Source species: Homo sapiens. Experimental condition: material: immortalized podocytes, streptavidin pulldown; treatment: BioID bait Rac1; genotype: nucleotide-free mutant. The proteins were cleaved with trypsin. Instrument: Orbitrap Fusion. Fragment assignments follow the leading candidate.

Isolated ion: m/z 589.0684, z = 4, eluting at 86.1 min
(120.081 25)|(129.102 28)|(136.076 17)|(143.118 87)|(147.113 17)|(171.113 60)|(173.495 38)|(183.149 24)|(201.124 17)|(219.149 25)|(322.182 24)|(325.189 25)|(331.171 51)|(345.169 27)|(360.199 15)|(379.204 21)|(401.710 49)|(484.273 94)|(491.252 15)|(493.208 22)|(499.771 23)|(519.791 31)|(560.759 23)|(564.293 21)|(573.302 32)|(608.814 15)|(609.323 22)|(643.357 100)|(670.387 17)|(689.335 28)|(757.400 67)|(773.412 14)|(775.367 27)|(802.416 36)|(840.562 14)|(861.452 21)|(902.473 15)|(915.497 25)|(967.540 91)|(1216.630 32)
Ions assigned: 643.357 [y5] | 484.273 [y8++] | 967.540 [y8] | 143.118 [a2] | 757.400 [y6] | 171.113 [b2] | 519.791 [y9++] | 689.335 [internal PEEHPV] | 325.189 [internal PLN] | 322.182 [y5++] | 493.208 [internal PEEH] | 379.204 [y6++] | 360.199 [y3]
ID: VAPEEHPVLLTEAPLNPK[Carboxymethyl]ANR
Assignment confidence: 0.40